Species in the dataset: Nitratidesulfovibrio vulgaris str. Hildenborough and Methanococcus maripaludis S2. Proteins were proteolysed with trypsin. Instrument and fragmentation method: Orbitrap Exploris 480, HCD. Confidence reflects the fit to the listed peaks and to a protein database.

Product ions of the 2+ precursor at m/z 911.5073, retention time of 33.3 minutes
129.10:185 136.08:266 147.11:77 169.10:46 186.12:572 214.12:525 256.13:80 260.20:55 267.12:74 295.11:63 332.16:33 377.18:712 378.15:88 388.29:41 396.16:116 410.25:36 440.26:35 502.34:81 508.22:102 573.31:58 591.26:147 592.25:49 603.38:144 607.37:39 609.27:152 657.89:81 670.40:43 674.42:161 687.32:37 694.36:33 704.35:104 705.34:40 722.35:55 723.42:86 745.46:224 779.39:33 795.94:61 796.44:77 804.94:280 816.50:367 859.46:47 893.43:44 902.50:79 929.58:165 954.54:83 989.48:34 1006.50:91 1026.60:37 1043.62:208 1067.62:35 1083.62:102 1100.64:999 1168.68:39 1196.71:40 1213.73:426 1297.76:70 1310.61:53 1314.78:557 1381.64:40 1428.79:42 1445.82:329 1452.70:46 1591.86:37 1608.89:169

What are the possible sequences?
NVYMTLGNLAAATNKIK
Posterior probability: 99%

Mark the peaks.
ion	m/z
y1+	147.11
y2+	260.20
y3+	388.29
y4+	502.34
y5+	603.38
y6+	674.42
y7+	745.46
y8+	816.50
y9+	929.58
y10+	1043.62
y11+	1100.64
y12+	1213.73
y12++	607.37
y13+	1314.78
y13++	657.89
y14+	1445.82
y14++	723.42
y15+	1608.89
y15++	804.94
b2+	214.12
b3+	377.18
b4+	508.22
b5+	609.27
b6+	722.35
b8+	893.43
b9+	1006.50
y1-H2O+	129.10
y10-NH3+	1026.60
y11-NH3+	1083.62
y12-NH3+	1196.71
y13-NH3+	1297.76
y14-NH3+	1428.79
y15-NH3+	1591.86
y15-H2O++	795.94
y15-NH3++	796.44
b5-H2O+	591.26
b5-NH3+	592.25
b6-H2O+	704.35
b6-NH3+	705.34
b9-NH3+	989.48
a2+	186.12
a6+	694.36
prec-H2O++	902.50
YM-CO internal	267.12
YM internal	295.11
YMT-H2O internal	378.15
YMT internal	396.16
imm. Y	136.08

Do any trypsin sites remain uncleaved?
The number of missed sites is 1: after K15.